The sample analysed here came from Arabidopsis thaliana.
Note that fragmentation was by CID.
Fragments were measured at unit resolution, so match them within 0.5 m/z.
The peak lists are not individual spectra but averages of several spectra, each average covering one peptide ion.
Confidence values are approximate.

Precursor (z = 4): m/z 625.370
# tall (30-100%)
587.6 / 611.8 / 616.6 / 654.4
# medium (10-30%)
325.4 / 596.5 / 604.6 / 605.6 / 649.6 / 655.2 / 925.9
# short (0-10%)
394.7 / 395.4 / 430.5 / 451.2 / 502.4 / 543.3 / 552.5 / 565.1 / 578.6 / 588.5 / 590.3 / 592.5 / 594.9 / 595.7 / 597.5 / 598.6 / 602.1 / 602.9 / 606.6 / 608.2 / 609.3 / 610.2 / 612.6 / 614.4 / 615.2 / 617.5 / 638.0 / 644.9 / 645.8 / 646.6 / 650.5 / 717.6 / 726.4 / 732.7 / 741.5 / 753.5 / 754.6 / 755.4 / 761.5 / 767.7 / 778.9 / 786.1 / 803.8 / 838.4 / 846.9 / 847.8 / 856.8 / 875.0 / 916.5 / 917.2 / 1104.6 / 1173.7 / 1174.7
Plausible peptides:
#1 [iTRAQ8plex]-ALDLASK[iTRAQ8plex]PEGTGTPTK[iTRAQ8plex], probability 99%
Chemical formula: C89[13C]21H188N27[15N]3O34; Matched intensity: 34%; Cleavages seen: 6 of 15; Species: Arabidopsis thaliana
Fragment matches: b7++ = 654.4; y9-H2O++ = 587.6; b13++ = 925.9; y9++ = 596.5; y3 = 649.6; y3++ = 325.4; b3 = 604.6; b7-H2O++ = 645.8; y2 = 552.5; b4 = 717.6; y3 13C = 650.5; b9++ = 767.7